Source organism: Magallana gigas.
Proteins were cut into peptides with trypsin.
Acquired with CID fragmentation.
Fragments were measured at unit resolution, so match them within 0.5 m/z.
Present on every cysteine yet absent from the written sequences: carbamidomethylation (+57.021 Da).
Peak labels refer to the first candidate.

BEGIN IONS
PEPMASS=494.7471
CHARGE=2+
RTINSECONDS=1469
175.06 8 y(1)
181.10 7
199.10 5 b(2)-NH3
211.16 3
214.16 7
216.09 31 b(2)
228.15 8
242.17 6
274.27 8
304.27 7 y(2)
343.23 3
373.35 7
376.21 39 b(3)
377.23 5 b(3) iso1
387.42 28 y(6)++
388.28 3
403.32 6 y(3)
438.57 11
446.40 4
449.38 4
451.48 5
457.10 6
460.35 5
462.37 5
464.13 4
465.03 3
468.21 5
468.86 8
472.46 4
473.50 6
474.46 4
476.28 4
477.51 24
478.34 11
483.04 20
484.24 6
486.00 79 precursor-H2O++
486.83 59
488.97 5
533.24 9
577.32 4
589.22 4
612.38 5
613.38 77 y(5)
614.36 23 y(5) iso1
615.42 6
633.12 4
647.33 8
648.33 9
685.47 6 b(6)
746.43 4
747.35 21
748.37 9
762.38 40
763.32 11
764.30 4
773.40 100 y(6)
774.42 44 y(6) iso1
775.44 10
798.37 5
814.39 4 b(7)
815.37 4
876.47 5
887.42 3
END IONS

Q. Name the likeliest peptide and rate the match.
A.
- SQCPIVER, confident, 99%

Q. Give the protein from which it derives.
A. Small ribosomal subunit protein uS7 domain-containing protein (A0A8W8KT73), residues 106 to 113; number of other genes with the same peptide: 6.

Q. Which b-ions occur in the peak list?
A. b2, b3, b6 and b7.